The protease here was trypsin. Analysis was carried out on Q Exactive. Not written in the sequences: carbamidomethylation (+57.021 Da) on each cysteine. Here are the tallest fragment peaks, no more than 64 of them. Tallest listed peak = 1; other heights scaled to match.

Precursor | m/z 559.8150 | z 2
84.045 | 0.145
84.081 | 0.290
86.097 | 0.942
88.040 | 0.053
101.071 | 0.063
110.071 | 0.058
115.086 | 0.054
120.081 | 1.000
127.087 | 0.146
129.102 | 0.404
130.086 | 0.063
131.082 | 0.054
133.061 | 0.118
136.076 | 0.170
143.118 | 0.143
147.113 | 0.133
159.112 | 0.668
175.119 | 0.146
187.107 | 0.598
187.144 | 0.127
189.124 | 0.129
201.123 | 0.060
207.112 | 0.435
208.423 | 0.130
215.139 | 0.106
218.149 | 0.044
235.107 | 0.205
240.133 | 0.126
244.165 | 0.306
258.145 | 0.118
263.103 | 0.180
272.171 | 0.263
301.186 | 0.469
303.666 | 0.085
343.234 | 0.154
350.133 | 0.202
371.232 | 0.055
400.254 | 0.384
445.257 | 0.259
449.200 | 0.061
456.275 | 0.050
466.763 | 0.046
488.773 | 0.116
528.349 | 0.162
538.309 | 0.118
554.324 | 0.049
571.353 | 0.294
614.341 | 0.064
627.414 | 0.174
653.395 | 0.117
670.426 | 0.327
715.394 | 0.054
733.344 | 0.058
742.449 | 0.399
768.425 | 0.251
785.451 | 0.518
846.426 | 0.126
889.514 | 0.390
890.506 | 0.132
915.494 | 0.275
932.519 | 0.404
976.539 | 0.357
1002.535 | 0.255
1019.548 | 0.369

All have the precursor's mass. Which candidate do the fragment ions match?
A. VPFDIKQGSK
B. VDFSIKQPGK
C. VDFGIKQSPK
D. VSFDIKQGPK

D = VSFDIKQGPK. The b and y ions that match come to 2 for A, 6 for B, 3 for C and 10 for D.

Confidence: firm, 99%
Peak assignments: y1 +K at 147.113; y2 +P at 244.165; y3 +G at 301.186; y6 +IKQ at 670.426; y7 +D at 785.451; y8 +F at 932.519; y8²⁺ at 466.763; y9 +S at 1019.548; b2 +VS at 187.107; b4 +FD at 449.200; y1-H2O at 129.102; y1-NH3 at 130.086; y6-NH3 at 653.395; y7-NH3 at 768.425; y8-NH3 at 915.494; a2 at 159.112; internal-SF-CO at 207.112; internal-SF at 235.107; internal-FD at 263.103; internal-SFD at 350.133; Imm-Q-NH3 at 84.045; Imm-K-NH3 at 84.081; Imm-L/I at 86.097; Imm-D at 88.040; Imm-Q at 101.071; Imm-F at 120.081